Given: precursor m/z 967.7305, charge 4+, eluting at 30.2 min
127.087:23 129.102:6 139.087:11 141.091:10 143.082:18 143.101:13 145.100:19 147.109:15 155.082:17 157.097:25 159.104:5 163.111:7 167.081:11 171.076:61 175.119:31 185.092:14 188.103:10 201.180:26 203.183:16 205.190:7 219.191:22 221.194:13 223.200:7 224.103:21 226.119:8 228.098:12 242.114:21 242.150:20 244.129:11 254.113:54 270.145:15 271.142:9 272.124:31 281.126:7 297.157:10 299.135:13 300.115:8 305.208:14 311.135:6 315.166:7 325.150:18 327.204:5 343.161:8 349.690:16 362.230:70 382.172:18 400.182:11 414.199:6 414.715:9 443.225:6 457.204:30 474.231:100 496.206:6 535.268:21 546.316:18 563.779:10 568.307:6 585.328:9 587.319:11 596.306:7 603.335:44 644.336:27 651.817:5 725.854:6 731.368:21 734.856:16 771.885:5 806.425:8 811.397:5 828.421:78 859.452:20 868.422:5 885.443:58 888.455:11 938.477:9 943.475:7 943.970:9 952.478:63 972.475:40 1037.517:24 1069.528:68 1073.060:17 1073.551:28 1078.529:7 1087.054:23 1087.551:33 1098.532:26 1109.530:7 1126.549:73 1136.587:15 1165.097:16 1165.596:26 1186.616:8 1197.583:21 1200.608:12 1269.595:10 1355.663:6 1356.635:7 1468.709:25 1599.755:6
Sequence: [iTRAQ8plex]-GPSGP[Oxidation]P[Oxidation]GP[Oxidation]DGNK[iTRAQ8plex]GEP[Oxidation]GVVGAP[Oxidation]GTAGPSGPSGLP[Oxidation]GER
How sure: 50%
Annotated peaks: 127.087: internal-GP-CO, 129.102: internal-GV-CO, 143.082: internal-GP[Oxidation]-CO, 155.082: internal-GP, 157.097: internal-GV, 167.081: internal-PS-H2O, 171.076: internal-GP[Oxidation], 175.119: y1, 185.092: internal-PS, 224.103: internal-PSG-H2O, 226.119: internal-AGP, 242.114: internal-PSG, 254.113: internal-P[Oxidation]GT-H2O, 270.145: internal-P[Oxidation]GV, 272.124: internal-P[Oxidation]GT, 299.135: internal-GAP[Oxidation]G, 327.204: internal-VVGA, 343.161: internal-AP[Oxidation]GT, 362.230: b1, 400.182: internal-P[Oxidation]GTAG, 414.715: y8 2+, 443.225: y9 2+, 457.204: y4-NH3, 474.231: y4, 535.268: y11 2+, 546.316: b3, 563.779: y12 2+, 585.328: b4-H2O, 587.319: y5, 603.335: b4, 644.336: y6, 725.854: y16-H2O 2+, 731.368: y7, 734.856: y16 2+, 811.397: y8-NH3, 828.421: y8, 859.452: b12 2+, 868.422: y9-NH3, 885.443: y9, 943.475: b14-H2O 2+, 943.970: b14-NH3 2+, 952.478: b14 2+, 972.475: y10, 1037.517: b16 2+, 1069.528: y11, 1078.529: b17-NH3 2+, 1087.054: b17 2+, 1087.551: b17 2+ isotope, 1109.530: y12-NH3, 1126.549: y12, 1136.587: b18 2+, 1165.097: b19 2+, 1165.596: b19 2+ isotope, 1197.583: y13, 1200.608: b20 2+, 1355.663: y15, 1468.709: y16

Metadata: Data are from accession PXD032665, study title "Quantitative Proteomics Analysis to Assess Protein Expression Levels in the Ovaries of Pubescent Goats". This sample is of Capra hircus origin. Sample details: strain: Anhui white goat; material: ovary; itraq mix: prepubertal and pubertal ovaries. The enzyme used for digestion was trypsin. The instrument was Q Exactive HF.